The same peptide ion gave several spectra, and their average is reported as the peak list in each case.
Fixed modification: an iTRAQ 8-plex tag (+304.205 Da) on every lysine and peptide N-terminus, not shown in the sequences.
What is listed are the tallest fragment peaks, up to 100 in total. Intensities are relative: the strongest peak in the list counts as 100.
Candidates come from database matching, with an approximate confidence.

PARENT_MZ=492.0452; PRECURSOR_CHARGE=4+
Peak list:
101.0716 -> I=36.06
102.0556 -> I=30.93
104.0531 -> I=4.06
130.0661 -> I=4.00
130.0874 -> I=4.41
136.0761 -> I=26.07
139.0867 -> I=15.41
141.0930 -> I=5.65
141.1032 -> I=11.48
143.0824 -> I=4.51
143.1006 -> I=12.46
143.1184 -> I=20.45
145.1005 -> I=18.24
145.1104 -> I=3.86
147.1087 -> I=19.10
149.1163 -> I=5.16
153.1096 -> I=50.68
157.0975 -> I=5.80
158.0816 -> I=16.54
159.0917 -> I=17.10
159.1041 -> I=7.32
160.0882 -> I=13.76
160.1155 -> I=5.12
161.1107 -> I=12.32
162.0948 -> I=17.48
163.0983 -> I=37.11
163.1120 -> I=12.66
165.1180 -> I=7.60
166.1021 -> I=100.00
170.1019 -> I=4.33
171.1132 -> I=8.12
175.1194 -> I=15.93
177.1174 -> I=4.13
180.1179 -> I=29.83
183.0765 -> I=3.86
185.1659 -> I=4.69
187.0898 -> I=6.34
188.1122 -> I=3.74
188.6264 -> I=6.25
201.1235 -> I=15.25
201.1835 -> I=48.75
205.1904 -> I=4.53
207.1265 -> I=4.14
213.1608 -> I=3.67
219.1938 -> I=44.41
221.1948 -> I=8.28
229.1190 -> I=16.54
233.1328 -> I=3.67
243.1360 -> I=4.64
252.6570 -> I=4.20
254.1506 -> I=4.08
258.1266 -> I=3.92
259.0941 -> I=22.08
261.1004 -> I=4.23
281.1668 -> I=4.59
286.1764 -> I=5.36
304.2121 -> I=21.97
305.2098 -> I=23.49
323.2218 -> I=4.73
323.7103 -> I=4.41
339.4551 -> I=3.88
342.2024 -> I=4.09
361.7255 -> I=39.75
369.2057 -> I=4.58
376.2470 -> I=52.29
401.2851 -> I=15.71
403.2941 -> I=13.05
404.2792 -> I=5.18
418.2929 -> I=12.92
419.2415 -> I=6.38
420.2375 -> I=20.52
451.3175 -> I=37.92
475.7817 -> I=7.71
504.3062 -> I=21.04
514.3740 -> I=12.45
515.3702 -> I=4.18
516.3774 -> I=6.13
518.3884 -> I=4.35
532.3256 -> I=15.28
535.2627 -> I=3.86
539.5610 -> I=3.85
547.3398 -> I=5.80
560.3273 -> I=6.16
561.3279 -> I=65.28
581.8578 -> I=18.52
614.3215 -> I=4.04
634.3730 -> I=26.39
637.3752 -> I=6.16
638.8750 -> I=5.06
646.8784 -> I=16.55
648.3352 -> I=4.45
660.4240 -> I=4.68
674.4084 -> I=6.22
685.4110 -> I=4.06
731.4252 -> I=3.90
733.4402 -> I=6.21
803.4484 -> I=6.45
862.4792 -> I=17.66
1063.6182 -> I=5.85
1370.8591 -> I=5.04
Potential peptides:
1. AQGIEVLLDDRK, firm
Modifications: only the fixed ones; Formula: C72[13C]14H149N23[15N]2O26; Explained intensity: 30%; From protein: Proline--tRNA ligase (proS, P16659); Residues: 502-513; Taxon: Escherichia coli; Order not shown by the fragments: none
Peak assignments: 451.3175 -> y1 | 304.2121 -> y2^2 | 361.7255 -> y3^2 | 419.2415 -> y4^2 | 475.7817 -> y5^2 | 1063.6182 -> y6 | 532.3256 -> y6^2 | 581.8578 -> y7^2 | 731.4252 -> y10^2 | 376.2470 -> b1 | 504.3062 -> b2 | 561.3279 -> b3 | 674.4084 -> b4 | 803.4484 -> b5 | 637.3752 -> y8-18^2 | 342.2024 -> internal IEV | 101.0716 -> Imm-Q | 102.0556 -> Imm-E | 305.2098 -> cleaved tag

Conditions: organism=Escherichia coli. Fragmentation technique: HCD.